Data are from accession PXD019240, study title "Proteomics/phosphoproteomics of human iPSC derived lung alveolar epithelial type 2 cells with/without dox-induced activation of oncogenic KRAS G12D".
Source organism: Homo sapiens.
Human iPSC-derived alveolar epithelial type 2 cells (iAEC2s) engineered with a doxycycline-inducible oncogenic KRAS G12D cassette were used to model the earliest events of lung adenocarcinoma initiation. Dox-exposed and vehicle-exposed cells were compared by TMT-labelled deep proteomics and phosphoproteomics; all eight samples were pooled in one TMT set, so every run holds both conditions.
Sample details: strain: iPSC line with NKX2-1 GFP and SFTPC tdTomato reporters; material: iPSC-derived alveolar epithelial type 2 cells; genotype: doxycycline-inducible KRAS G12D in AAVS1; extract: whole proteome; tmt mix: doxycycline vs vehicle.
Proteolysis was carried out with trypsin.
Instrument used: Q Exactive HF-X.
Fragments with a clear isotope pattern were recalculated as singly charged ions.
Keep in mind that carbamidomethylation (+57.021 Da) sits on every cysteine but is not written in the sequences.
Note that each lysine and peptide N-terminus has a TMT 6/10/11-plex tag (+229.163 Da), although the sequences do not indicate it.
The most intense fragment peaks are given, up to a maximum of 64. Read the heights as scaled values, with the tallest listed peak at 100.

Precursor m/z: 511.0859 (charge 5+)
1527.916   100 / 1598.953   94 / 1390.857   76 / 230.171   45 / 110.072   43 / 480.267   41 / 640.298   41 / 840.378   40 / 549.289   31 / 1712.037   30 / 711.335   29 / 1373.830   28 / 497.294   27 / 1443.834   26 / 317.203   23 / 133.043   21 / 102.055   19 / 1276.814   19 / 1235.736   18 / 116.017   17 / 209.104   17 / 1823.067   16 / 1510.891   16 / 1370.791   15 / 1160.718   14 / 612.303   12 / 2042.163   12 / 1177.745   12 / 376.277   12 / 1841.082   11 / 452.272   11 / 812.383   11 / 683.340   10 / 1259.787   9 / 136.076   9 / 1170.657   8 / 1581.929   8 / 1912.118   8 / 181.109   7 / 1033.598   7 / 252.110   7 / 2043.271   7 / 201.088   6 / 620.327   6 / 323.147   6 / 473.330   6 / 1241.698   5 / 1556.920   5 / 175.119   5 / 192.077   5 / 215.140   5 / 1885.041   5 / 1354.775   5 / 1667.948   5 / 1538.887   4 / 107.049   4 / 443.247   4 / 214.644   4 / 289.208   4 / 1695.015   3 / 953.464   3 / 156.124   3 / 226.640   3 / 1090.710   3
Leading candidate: SYCAEIAHNVSSKNRK
Conf.: firm, 99%
Runners-up: none
Elemental formula: C101[13C]12H186N29[15N]3O32S; Precursor error: -0.6 ppm; Intensity explained: 78%; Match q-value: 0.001; Species: Homo sapiens
Marked peaks: 102.06 (Imm-E), 110.07 (Imm-H), 133.04 (Imm-C(cam)), 136.08 (Imm-Y), 181.11 (int. AH-CO), 201.09 (int. AE), 209.10 (int. AH), 230.17 (cleaved tag), 252.11 (int. HN), 289.21 (a1), 317.20 (b1), 323.15 (int. AHN), 376.28 (y1), 452.27 (a2), 480.27 (b2), 612.30 (a3), 640.30 (b3), 683.34 (a4), 711.34 (b4), 812.38 (a5), 840.38 (b5), 953.46 (b6), 1090.71 (y5), 1160.72 (y6-NH3), 1177.75 (y6), 1259.79 (y7-NH3), 1276.81 (y7), 1373.83 (y8-NH3), 1390.86 (y8), 1510.89 (y9-NH3), 1527.92 (y9), 1581.93 (y10-NH3), 1598.95 (y10), 1695.02 (y11-NH3), 1712.04 (y11), 1823.07 (y12-H2O), 1841.08 (y12), 1912.12 (y13)